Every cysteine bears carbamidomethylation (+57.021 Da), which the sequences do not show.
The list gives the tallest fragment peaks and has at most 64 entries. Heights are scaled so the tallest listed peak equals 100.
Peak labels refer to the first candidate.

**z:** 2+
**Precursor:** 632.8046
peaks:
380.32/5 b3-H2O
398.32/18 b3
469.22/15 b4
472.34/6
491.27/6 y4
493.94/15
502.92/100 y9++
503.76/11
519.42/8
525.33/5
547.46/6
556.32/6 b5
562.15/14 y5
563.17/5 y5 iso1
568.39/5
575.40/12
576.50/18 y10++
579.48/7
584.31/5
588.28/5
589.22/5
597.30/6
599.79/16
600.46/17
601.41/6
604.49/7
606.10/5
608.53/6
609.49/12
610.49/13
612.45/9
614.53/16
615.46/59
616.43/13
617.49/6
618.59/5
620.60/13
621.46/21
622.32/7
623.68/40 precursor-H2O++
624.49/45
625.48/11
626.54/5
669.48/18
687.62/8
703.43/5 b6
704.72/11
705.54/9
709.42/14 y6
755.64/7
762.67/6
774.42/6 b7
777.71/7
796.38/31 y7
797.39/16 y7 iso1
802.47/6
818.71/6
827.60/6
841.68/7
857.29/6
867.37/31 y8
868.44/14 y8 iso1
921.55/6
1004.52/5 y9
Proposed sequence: LFHASFASNDR
Reliability: high
Close rivals: none found
Molecular formula: C56H81N17O17; Monoisotopic mass: 1263.5996 Da; Error: -3.9 ppm; From protein: Enoyl-CoA hydratase, mitochondrial (A0A8W8ICD2); Observed mass: 1263.595 Da

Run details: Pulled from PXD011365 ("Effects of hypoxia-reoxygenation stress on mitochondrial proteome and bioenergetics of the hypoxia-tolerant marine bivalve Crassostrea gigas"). organism=Magallana gigas. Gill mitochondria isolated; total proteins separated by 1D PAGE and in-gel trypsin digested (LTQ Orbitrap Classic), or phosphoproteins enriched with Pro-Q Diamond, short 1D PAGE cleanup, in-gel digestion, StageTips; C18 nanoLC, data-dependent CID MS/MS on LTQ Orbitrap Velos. The sample: material: gill mitochondria; extract: phosphoprotein-enriched mitochondrial proteins. The digest was prepared with trypsin. Fragments were measured at unit resolution, so match them within 0.5 m/z.